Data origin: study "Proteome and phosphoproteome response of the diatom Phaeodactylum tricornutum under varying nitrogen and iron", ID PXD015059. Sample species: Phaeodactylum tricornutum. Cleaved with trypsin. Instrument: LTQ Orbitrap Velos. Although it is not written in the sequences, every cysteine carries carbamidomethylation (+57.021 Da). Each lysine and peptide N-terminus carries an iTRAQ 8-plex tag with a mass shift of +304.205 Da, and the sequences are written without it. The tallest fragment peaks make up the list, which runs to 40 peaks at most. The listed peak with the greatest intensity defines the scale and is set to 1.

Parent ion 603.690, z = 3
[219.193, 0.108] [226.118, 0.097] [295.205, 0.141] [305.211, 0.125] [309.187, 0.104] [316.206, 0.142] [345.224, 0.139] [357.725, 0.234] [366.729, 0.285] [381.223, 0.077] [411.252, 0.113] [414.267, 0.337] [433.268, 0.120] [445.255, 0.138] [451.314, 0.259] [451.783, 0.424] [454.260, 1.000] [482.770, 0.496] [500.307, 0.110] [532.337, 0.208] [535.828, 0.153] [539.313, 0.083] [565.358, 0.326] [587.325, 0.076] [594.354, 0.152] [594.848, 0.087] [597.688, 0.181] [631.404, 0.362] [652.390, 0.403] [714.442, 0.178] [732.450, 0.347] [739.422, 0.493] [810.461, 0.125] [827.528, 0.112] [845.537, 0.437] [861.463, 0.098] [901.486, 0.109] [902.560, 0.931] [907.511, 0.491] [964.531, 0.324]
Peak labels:
ion	m/z
y1	451.314
y2	565.358
y3	652.390
y4	739.422
y5	810.461
y6	907.511
y6++	454.260
y7	964.531
y7++	482.770
y8++	539.313
b1	433.268
b2	532.337
b3	631.404
b4	732.450
b5	845.537
b6	902.560
y6-H2O++	445.255
b4-H2O	714.442
b5-H2O	827.528
parent-H2O+++	597.688
int GPA	226.118
whole tag	305.211
Candidate: QVVTLGPASSNK (99%)
Modifications: only the fixed ones
Elemental formula: C65[13C]14H137N21[15N]2O24
Matched intensity: 71%
Bonds covered: 11 of 11
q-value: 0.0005